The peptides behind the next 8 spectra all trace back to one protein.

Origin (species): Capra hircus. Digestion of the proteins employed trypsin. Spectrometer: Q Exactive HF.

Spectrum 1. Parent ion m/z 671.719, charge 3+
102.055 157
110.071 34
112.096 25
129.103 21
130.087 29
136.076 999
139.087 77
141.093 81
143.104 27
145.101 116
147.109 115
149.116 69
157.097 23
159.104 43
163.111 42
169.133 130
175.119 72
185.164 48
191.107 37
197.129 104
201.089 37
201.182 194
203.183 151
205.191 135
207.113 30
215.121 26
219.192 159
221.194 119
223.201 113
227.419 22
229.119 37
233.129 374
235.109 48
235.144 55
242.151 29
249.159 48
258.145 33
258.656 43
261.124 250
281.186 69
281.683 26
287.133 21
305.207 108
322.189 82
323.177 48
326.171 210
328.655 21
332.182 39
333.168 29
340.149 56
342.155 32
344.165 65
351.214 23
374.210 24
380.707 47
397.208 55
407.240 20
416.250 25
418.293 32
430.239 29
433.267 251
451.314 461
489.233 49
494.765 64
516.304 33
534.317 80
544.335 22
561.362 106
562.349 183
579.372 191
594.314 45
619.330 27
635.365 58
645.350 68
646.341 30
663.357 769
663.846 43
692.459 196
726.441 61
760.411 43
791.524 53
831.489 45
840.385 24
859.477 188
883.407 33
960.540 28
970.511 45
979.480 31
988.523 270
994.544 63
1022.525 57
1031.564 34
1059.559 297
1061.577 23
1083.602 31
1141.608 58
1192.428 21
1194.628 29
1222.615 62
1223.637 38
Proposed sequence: (itraq8)-QTEPVEAYVIQK(itraq8)
Conf.: high
Explained peaks: 102.055 = E immonium | 136.076 = Y immonium | 169.133 = int(PV-CO) | 197.129 = int(PV) | 207.113 = int(AY-CO) | 229.119 = int(VE) | 235.109 = int(AY) | 326.171 = int(EPV) | 397.208 = int(PVEA) | 433.267 = b1 | 451.314 = y1 | 516.304 = b2-H2O | 534.317 = b2 | 561.362 = y2-H2O | 562.349 = y2-NH3 | 579.372 = y2 | 635.365 = a3 | 645.350 = b3-H2O | 663.357 = b3 | 692.459 = y3 | 760.411 = b4 | 791.524 = y4 | 831.489 = a5 | 859.477 = b5 | 970.511 = b6-H2O | 988.523 = b6 | 1031.564 = a7 | 1059.559 = b7 | 1194.628 = a8 | 1222.615 = b8

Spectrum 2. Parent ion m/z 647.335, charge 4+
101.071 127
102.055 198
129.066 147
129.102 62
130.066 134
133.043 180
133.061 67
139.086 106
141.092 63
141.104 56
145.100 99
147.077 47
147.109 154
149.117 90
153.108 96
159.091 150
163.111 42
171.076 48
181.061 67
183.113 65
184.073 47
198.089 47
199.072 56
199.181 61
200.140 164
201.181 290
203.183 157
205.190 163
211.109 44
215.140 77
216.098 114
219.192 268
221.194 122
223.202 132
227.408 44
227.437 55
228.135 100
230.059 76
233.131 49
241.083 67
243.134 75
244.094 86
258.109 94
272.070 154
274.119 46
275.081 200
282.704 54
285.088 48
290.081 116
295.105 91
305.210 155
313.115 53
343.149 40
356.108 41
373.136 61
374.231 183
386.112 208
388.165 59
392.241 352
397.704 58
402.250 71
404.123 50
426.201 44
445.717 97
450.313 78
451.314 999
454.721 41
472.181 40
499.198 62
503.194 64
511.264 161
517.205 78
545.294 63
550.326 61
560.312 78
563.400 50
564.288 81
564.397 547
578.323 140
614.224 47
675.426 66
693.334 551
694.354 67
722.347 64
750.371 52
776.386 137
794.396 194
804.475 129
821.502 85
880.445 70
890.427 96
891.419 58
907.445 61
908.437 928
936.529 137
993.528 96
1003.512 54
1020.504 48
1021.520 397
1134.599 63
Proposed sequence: (itraq8)-SWDTNLIEC(cam)NLDQELK(itraq8)
Conf.: high
Explained peaks: 101.071 = Q immonium | 102.055 = E immonium | 133.043 = C(cam) immonium | 159.091 = W immonium | 282.704 = y2++ | 305.210 = cleaved tag | 373.136 = int(DQE) | 386.112 = int(EC(cam)N-H2O) | 388.165 = int(C(cam)NL) | 392.241 = b1 | 402.250 = y4-H2O++ | 404.123 = int(EC(cam)N) | 451.314 = y1 | 517.205 = int(WDTN) | 550.326 = a2 | 560.312 = b2-H2O | 564.397 = y2 | 578.323 = b2 | 675.426 = y3-H2O | 776.386 = b4-H2O | 794.396 = b4 | 804.475 = y4-NH3 | 821.502 = y4 | 880.445 = a5 | 890.427 = b5-H2O | 891.419 = b5-NH3 | 908.437 = b5 | 936.529 = y5 | 993.528 = a6 | 1003.512 = b6-H2O | 1021.520 = b6 | 1134.599 = b7

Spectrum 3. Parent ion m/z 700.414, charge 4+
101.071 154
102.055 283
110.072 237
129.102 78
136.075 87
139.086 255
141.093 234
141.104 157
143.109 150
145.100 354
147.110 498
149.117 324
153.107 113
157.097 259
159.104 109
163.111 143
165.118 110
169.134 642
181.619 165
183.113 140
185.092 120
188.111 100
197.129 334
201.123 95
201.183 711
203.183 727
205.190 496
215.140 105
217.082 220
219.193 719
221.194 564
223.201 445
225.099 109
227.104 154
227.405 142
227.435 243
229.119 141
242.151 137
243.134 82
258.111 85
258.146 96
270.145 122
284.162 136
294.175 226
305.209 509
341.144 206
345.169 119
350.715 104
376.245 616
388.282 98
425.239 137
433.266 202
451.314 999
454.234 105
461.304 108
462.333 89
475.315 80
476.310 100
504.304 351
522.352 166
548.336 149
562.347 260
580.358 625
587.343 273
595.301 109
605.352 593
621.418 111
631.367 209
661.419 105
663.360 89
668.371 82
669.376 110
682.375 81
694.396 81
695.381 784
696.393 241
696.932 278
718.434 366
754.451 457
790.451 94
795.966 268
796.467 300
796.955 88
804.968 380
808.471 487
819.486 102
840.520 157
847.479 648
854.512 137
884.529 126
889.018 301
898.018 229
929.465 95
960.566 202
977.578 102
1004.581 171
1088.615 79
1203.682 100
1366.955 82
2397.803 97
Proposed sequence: (itraq8)-AGATLEIK(itraq8)DTVSPVLDEK(itraq8)
Conf.: high
Explained peaks: 102.055 = E immonium | 305.209 = cleaved tag | 376.245 = b1 | 425.239 = int(PVLD) | 433.266 = b2 | 451.314 = y1 | 476.310 = a3 | 504.304 = b3 | 562.347 = y2-H2O | 580.358 = y2 | 587.343 = b4-H2O | 605.352 = b4 | 694.396 = y13+++ | 695.381 = y3 | 696.932 = b8++ | 718.434 = b5 | 754.451 = b9++ | 790.451 = y4-H2O | 795.966 = b10-H2O++ | 796.467 = b10-NH3++ | 804.968 = b10++ | 808.471 = y4 | 819.486 = a6 | 847.479 = b6 | 854.512 = b11++ | 889.018 = b12-H2O++ | 898.018 = b12++ | 960.566 = b7 | 1004.581 = y6 | 1088.615 = y14-H2O++ | 1203.682 = y17-NH3++

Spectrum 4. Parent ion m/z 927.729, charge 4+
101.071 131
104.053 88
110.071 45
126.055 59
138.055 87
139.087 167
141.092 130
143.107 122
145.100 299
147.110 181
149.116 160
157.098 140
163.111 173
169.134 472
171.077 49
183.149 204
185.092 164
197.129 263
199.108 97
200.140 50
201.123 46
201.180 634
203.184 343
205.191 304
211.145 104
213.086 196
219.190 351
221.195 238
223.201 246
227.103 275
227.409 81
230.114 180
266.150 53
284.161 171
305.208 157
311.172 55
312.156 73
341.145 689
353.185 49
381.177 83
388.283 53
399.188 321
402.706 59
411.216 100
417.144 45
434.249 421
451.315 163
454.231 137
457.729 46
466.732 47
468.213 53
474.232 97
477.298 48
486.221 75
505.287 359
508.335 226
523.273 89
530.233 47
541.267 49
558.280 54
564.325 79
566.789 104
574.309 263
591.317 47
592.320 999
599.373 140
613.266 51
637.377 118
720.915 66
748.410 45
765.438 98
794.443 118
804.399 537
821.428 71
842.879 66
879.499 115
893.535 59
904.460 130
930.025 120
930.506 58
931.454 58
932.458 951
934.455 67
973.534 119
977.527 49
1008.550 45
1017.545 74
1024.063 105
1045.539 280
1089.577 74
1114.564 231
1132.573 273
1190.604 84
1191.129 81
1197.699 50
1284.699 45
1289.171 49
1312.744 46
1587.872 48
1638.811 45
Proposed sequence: (itraq8)-EASPDQISPVSDMTSTGLFQDK(itraq8)QEGK(itraq8)
Conf.: high
Explained peaks: 101.071 = Q immonium | 104.053 = M immonium | 266.150 = int(SPV-H2O) | 284.161 = int(SPV) | 305.208 = cleaved tag | 341.145 = int(PDQ) | 434.249 = b1 | 451.315 = y1 | 477.298 = a2 | 505.287 = b2 | 508.335 = y2 | 564.325 = a3 | 574.309 = b3-H2O | 592.320 = b3 | 599.373 = y5++ | 637.377 = y3 | 720.915 = y7++ | 748.410 = y4-NH3 | 765.438 = y4 | 794.443 = y8++ | 804.399 = b5 | 879.499 = y10++ | 904.460 = a6 | 930.025 = y11++ | 932.458 = b6 | 973.534 = y12++ | 1017.545 = a7 | 1024.063 = y13++ | 1045.539 = b7 | 1089.577 = y14++ | 1114.564 = b8-H2O | 1132.573 = b8 | 1190.604 = y16++ | 1312.744 = y6 | 1587.872 = y8

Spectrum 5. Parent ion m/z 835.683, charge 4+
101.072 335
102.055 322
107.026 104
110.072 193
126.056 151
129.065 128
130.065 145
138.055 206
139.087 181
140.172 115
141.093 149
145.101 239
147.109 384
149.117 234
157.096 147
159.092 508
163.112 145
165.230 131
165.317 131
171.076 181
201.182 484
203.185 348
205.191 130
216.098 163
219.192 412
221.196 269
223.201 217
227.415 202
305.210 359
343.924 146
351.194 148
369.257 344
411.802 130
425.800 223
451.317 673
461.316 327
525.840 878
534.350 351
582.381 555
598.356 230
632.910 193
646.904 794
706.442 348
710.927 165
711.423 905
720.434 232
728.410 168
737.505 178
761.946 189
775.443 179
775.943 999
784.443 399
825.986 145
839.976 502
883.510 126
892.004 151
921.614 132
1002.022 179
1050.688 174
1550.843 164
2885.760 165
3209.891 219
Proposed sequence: (itraq8)-K(itraq8)IAELEEEQSQGSTTNSDWM(ox)K(itraq8)
Conf.: high
Explained peaks: 101.072 = Q immonium | 102.055 = E immonium | 159.092 = W immonium | 216.098 = int(QS) | 305.210 = cleaved tag | 369.257 = b1++ | 425.800 = b2++ | 451.317 = y1 | 461.316 = b3++ | 525.840 = b4++ | 534.350 = y2-CH4SO | 582.381 = b5++ | 598.356 = y2 | 646.904 = b6++ | 711.423 = b7++ | 720.434 = y3-CH4SO | 737.505 = b1 | 775.943 = b8++ | 784.443 = y3 | 839.976 = b9++ | 1050.688 = b4

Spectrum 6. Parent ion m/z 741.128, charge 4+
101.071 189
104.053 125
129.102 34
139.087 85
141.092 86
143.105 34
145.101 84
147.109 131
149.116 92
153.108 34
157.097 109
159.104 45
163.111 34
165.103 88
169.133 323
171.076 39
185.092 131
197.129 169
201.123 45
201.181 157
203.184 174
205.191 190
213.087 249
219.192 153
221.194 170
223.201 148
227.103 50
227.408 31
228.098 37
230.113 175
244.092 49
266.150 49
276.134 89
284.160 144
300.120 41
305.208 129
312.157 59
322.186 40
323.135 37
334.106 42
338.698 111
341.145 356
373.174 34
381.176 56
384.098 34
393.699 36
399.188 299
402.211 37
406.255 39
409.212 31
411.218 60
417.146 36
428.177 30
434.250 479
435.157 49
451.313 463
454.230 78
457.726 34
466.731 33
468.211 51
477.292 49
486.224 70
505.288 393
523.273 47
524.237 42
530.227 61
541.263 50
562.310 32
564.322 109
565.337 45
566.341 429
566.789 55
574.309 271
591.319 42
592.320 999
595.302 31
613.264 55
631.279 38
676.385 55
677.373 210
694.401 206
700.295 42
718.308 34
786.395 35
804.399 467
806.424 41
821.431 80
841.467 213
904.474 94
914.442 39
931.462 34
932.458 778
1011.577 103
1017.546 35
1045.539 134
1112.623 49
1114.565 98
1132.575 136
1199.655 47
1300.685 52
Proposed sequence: (itraq8)-EASPDQISPVSDMTSTGLFQDK(itraq8)
Conf.: high
Explained peaks: 101.071 = Q immonium | 104.053 = M immonium | 157.097 = int(SP-CO) | 169.133 = int(PV-CO) | 185.092 = int(SP) | 197.129 = int(PV) | 201.123 = int(IS) | 213.087 = int(PD) | 244.092 = int(DQ) | 266.150 = int(SPV-H2O) | 276.134 = int(FQ) | 284.160 = int(SPV) | 300.120 = int(SPD) | 305.208 = cleaved tag | 334.106 = int(SDM) | 338.698 = y3-H2O++ | 341.145 = int(PDQ) | 399.188 = int(PVSD) | 406.255 = a1 | 428.177 = int(SPDQ) | 434.250 = b1 | 451.313 = y1 | 454.230 = int(PDQI) | 477.292 = a2 | 505.288 = b2 | 530.227 = int(PVSDM) | 564.322 = a3 | 566.341 = y2 | 574.309 = b3-H2O | 591.319 = y8-H2O++ | 592.320 = b3 | 676.385 = y3-H2O | 677.373 = y3-NH3 | 694.401 = y3 | 786.395 = b5-H2O | 804.399 = b5 | 841.467 = y4 | 914.442 = b6-H2O | 932.458 = b6 | 1011.577 = y6 | 1017.546 = a7 | 1045.539 = b7 | 1112.623 = y7 | 1114.565 = b8-H2O | 1132.575 = b8 | 1199.655 = y8 | 1300.685 = y9

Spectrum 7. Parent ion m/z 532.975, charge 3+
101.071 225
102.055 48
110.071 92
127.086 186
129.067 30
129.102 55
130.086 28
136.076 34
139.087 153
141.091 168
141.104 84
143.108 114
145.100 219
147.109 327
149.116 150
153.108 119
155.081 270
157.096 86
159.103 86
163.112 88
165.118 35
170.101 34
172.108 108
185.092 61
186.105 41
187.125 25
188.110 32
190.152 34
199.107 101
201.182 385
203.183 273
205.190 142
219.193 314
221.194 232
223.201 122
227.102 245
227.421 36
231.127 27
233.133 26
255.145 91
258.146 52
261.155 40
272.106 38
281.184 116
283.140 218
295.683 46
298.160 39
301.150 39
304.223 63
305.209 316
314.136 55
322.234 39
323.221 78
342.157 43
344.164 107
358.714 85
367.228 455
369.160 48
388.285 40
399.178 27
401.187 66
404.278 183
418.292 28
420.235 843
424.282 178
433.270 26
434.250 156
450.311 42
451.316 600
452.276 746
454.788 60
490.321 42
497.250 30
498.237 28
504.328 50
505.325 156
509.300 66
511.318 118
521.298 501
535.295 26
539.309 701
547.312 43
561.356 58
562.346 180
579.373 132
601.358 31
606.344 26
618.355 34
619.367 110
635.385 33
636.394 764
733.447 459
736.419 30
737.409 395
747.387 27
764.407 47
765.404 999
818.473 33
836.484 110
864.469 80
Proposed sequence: (itraq8)-FSPEVPGQK(itraq8)
Conf.: high
Explained peaks: 101.071 = Q immonium | 102.055 = E immonium | 127.086 = int(PG-CO) | 155.081 = int(PG) | 157.096 = int(SP-CO) | 185.092 = int(SP) | 199.107 = int(PE-CO) | 227.102 = int(PE) | 283.140 = int(PGQ) | 305.209 = cleaved tag | 358.714 = y4-NH3++ | 367.228 = y4++ | 424.282 = a1 | 451.316 = y1 | 452.276 = b1 | 511.318 = a2 | 521.298 = b2-H2O | 539.309 = b2 | 562.346 = y2-NH3 | 579.373 = y2 | 618.355 = b3-H2O | 619.367 = y3-NH3 | 636.394 = y3 | 733.447 = y4 | 737.409 = a4 | 747.387 = b4-H2O | 765.404 = b4 | 864.469 = b5

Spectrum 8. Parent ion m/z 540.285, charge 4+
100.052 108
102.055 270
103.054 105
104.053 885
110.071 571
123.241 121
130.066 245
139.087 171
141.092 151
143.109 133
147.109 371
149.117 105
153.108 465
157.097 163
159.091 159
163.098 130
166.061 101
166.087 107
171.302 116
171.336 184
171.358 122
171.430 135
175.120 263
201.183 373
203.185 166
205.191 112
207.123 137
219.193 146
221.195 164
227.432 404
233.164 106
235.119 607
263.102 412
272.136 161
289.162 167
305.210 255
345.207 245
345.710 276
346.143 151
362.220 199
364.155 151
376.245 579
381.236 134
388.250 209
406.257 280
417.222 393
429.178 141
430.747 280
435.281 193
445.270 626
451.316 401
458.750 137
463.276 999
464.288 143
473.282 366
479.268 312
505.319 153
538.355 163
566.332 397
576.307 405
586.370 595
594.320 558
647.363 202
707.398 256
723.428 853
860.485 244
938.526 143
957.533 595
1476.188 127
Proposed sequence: (itraq8)-ASMLFDTMPHHLALNR
Conf.: high
Explained peaks: 104.053 = M immonium | 110.071 = H immonium | 175.120 = y1 | 207.123 = int(PH-CO) | 235.119 = int(PH) | 263.102 = int(FD) | 272.136 = y2-NH3 | 289.162 = y2 | 305.210 = cleaved tag | 362.220 = y6++ | 376.245 = b1 | 430.747 = y7++ | 435.281 = a2 | 445.270 = b2-H2O | 463.276 = b2 | 473.282 = y4 | 479.268 = y8++ | 566.332 = a3 | 576.307 = b3-H2O | 586.370 = y5 | 594.320 = b3 | 707.398 = b4 | 723.428 = y6 | 860.485 = y7 | 957.533 = y8

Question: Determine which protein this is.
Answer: Microtubule associated protein 1B (MAP1B, A0A452EI94).